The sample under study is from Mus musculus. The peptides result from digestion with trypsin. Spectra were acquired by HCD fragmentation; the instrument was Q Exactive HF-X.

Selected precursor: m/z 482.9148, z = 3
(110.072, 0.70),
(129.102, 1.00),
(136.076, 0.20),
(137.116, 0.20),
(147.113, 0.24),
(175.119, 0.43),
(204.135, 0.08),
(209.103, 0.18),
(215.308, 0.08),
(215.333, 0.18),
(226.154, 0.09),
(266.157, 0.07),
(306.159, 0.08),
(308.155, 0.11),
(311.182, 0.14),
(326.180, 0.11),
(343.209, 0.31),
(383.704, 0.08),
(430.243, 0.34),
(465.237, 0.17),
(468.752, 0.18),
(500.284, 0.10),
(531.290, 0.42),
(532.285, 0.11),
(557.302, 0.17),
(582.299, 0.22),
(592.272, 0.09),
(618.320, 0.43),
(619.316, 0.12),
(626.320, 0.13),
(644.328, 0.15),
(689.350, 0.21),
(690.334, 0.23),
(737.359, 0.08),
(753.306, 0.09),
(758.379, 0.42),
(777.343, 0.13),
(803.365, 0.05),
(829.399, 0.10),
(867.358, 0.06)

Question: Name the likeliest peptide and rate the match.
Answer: RELTGSNASTSPAR (99%)

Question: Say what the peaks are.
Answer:
618.32  y6+
175.12  y1+
758.38  b7+
531.29  y5+
430.24  y4+
343.21  y3+
689.35  y7+
557.30  b5+
644.33  b6+
626.32  b6-H2O+
326.18  y3-NH3+
500.28  b4+

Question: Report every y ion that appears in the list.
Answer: y1, y3, y4, y5, y6 and y7.

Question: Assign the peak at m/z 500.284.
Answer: m/z 500.284 is identified as b4+, representing the first 4 residues (RELT), charge 1+.

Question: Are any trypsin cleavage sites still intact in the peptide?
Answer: 1; cleavage was missed after R1.